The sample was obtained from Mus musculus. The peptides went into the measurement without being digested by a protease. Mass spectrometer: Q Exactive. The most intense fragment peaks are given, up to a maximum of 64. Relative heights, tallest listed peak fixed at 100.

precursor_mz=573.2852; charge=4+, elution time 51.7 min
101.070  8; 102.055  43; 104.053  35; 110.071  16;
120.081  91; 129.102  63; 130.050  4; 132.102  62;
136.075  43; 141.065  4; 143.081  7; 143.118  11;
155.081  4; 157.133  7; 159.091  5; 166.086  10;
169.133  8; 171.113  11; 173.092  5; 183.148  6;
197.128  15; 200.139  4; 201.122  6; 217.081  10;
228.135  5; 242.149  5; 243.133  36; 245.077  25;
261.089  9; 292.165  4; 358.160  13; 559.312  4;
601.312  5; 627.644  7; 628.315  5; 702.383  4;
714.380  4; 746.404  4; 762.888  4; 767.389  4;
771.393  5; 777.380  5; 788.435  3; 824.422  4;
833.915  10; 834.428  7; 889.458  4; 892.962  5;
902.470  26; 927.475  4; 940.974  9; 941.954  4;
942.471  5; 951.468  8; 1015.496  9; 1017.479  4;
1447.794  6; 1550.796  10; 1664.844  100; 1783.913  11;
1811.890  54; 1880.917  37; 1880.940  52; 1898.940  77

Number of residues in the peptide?
Residues: 19.

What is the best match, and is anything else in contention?
1. DEIYKQKMGRTSLNFSMEL (confidence 99%)

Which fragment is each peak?
immonium Q	101.070
immonium E	102.055
immonium M	104.053
immonium F	120.081
y1	132.102
immonium Y	136.075
int LN-CO	200.139
int SL	201.122
a2	217.081
int LN	228.135
y2-H2O	243.133
b2	245.077
int ME	261.089
int YK	292.165
b3	358.160
b13-NH3 2+	767.389
b6	777.380
b16-H2O 2+	940.974
b17 2+	1015.496
b13	1550.796
b14	1664.844
a15	1783.913
b15	1811.890
b16-H2O	1880.940
b16	1898.940

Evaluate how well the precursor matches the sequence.
The calculated m/z equals 573.2856; accordingly, the error equals -0.7 ppm.

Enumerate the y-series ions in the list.
y1.

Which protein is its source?
Sulfotransferase 1C2 (Sult1c2, Q9D939), residues 278 to 296.